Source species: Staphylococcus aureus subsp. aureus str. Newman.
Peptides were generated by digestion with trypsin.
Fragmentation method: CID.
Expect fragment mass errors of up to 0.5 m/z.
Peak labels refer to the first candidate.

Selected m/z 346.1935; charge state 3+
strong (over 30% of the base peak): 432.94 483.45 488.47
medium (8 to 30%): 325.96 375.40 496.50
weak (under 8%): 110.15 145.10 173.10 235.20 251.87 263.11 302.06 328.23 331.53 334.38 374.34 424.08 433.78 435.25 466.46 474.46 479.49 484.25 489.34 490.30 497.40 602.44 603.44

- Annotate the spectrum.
  374.34 is y3 +KVK | 602.44 is y5 +ID | 375.40 is y6²⁺ +F | 432.94 is y7²⁺ +D | 483.45 is y8²⁺ +T | 173.10 is b2 +AT | 435.25 is b4 +DF | 474.46 is y8-H2O²⁺ | 145.10 is a2 | 603.44 is y5 13C

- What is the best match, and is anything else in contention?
  ATDFIDKVK, 99%